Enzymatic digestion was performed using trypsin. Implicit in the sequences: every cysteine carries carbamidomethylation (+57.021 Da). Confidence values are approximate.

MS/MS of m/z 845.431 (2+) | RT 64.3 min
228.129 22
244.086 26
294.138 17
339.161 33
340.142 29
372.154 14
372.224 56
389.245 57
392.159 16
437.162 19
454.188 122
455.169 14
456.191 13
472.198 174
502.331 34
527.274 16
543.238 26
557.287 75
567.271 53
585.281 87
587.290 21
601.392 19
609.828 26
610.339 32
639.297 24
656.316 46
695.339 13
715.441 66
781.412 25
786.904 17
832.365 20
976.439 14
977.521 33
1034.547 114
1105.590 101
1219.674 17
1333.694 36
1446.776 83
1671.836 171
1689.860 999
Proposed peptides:
1) ENLDIAGMMNVLNKK (prob. 99%)
Modified residues: none
Share of listed intensity explained: 83%
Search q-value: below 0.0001
Stretches of unproven order: E1-N2, N13-K15
Peak identities:
228.129 22 unknown
244.086 26 b2
294.138 17 unknown
339.161 33 b3-H2O
340.142 29 b3-NH3
372.154 14 unknown
372.224 56 y3-NH3
389.245 57 y3
392.159 16 unknown
437.162 19 unknown
454.188 122 b4-H2O
455.169 14 b4-NH3
456.191 13 unknown
472.198 174 b4
502.331 34 y4
527.274 16 unknown
543.238 26 unknown
557.287 75 a5
567.271 53 b5-H2O
585.281 87 b5
587.290 21 unknown
601.392 19 y5
609.828 26 y11++
610.339 32 unknown
639.297 24 b6-NH3
656.316 46 b6
695.339 13 b7-H2O
715.441 66 y6
781.412 25 unknown
786.904 17 unknown
832.365 20 unknown
976.439 14 unknown
977.521 33 y8
1034.547 114 y9
1105.590 101 y10
1219.674 17 unknown
1333.694 36 y12
1446.776 83 y13
1671.836 171 unknown
1689.860 999 precursor